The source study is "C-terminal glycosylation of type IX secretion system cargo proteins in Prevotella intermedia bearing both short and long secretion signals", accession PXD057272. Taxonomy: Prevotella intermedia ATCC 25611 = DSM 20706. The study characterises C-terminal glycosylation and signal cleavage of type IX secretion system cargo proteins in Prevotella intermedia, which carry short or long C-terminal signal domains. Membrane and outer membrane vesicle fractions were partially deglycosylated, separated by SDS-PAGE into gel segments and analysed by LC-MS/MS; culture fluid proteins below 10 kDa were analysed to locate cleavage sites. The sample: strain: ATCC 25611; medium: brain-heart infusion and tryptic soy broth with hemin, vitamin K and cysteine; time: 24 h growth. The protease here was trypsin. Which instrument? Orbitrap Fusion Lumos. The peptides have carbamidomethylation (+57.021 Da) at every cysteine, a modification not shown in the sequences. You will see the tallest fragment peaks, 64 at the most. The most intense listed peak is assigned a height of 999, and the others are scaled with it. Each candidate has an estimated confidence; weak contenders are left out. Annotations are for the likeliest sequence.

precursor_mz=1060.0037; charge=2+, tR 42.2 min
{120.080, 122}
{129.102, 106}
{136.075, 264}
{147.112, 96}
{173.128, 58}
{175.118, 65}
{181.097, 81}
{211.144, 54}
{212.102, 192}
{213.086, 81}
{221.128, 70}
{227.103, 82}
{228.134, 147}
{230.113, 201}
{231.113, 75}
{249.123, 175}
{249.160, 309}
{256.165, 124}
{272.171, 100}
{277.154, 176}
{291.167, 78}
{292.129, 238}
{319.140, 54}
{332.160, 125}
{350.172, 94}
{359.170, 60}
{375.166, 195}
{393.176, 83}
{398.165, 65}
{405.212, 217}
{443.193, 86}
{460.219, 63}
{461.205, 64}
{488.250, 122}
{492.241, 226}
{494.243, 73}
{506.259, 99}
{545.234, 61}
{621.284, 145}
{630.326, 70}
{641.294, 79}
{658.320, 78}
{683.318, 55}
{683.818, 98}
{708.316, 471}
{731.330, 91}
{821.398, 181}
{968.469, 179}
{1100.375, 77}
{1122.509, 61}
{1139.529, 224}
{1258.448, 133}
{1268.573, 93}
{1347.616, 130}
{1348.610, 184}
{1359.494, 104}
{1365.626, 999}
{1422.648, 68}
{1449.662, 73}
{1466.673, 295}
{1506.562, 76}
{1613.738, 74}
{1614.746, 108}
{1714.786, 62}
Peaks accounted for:
120.080: F immonium
129.102: y1-H2O
136.075: Y immonium
147.112: y1
212.102: int(QT-H2O)
221.128: int(TF-CO)
227.103: int(PE)
230.113: int(QT)
231.113: int(TF-H2O)
249.123: int(TF)
249.160: a2
277.154: b2
291.167: y3
292.129: int(YQ)
319.140: int(GNF)
332.160: int(TFT-H2O)
350.172: int(TFT)
375.166: int(YQT-H2O)
393.176: int(YQT)
398.165: int(PEGN)
405.212: b3
488.250: b4-H2O
492.241: y5
506.259: b4
545.234: int(PEGNF)
621.284: y6
658.320: int(PEGNFL)
683.318: y13²⁺
708.316: y7
821.398: y8
968.469: y9
1122.509: y11-NH3
1139.529: y11
1268.573: y12
1347.616: y13-H2O
1348.610: y13-NH3
1365.626: y13
1449.662: y14-NH3
1466.673: y14
1613.738: y15
1614.746: y15 M+1
1714.786: b15
Match: IYQTFTPEGNFLSESNGSK, probability 99%
Modifications: none; Monoisotopic mass: 2117.9906 Da; Mass error: +1.1 ppm; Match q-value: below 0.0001; Organism: Prevotella intermedia; Neutral mass: 2117.993 Da; Residues whose order the peaks leave open: I1-Y2, G9-N10, G17-S18